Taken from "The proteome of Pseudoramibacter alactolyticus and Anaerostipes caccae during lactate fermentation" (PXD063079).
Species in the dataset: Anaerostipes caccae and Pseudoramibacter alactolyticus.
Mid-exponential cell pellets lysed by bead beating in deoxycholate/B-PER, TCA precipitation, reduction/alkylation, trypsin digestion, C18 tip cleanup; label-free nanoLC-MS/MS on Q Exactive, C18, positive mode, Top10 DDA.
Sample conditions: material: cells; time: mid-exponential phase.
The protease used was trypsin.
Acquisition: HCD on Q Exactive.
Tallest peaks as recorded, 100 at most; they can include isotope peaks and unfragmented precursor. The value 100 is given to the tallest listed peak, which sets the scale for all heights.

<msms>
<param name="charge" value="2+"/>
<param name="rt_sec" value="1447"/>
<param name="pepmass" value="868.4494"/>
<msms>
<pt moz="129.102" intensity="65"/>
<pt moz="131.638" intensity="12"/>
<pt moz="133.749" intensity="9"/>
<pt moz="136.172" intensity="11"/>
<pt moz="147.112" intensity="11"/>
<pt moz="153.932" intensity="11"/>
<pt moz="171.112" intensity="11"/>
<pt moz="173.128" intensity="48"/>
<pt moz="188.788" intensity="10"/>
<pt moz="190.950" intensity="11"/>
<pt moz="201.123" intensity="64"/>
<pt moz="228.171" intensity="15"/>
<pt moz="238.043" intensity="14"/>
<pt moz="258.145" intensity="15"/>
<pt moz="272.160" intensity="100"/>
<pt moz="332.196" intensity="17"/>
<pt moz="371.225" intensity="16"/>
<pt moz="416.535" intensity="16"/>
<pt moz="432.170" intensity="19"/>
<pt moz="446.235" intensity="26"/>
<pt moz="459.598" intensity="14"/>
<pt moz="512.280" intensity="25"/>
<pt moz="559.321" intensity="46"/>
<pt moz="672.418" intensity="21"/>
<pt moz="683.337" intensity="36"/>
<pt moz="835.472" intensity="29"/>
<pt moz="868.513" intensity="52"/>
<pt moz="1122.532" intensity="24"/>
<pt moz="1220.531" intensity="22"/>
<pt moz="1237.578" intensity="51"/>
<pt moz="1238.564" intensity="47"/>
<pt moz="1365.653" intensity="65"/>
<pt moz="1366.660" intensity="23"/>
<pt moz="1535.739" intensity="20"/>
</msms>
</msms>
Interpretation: TVAVKDGDDYILNGQK (secure)
Calculated monoisotopic mass: 1734.8788 Da; Precursor error: +3.1 ppm; Bond coverage: 10 of 15; Source protein: Acyl-CoA dehydrogenase, C-terminal domain protein (HMP0721_1528, E6MHP3); Organism: Pseudoramibacter alactolyticus; Precursor neutral mass: 1734.884 Da
Fragment assignments:
129.102 → y1-H2O+
147.112 → y1+
171.112 → int VA
173.128 → a2+
201.123 → b2+
228.171 → int VK
258.145 → y2-NH3+
272.160 → b3+
332.196 → y3+
371.225 → b4+
446.235 → y4+
559.321 → y5+
683.337 → y12++
835.472 → y7+
1122.532 → y10+
1220.531 → y11-NH3+
1237.578 → y11+
1365.653 → y12+
1366.660 → y12+ 13C
1535.739 → y14+